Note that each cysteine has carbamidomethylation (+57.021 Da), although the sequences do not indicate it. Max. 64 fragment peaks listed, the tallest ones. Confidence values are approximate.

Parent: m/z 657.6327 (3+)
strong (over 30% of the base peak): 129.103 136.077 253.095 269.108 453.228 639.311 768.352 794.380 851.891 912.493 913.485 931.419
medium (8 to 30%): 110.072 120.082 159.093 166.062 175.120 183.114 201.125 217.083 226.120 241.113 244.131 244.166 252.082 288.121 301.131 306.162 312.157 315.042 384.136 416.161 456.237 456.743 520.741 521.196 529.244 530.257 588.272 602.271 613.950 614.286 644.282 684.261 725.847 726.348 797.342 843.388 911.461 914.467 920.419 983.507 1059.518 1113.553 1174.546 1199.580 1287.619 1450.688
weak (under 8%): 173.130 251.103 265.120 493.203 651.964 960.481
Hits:
#1 MHDHYLDKYEWFMR | high, 99%
Mods: none
Chemical formula: C91H123N23O23S2
Mass error: +8.1 ppm
Intensity explained: 67%
Neutral mass: 1969.876 Da
Order not shown by the fragments: none
Labelled peaks: 110.072 [Imm-H] | 120.082 [Imm-F] | 136.077 [Imm-Y] | 159.093 [Imm-W] | 175.120 [y1+] | 241.113 [a2+] | 244.131 [int DK] | 253.095 [int HD] | 269.108 [b2+] | 301.131 [int HY] | 306.162 [y2+] | 384.136 [b3+] | 416.161 [int DHY] | 453.228 [y3+] | 493.203 [a4+] | 520.741 [b8++] | 521.196 [b4+] | 529.244 [int DHYL] | 530.257 [y7++] | 602.271 [b9++] | 613.950 [y13+++] | 614.286 [y13+++ M+1] | 639.311 [y4+] | 651.964 [p-NH3+++] | 684.261 [b5+] | 725.847 [y10++] | 726.348 [y10++ M+1] | 768.352 [y5+] | 794.380 [y11++] | 797.342 [b6+] | 843.388 [y12-NH3++] | 851.891 [y12++] | 920.419 [y13++] | 931.419 [y6+] | 1059.518 [y7+] | 1174.546 [y8+] | 1287.619 [y9+] | 1450.688 [y10+]

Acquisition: Sample species: Homo sapiens. Note that fragmentation was by HCD.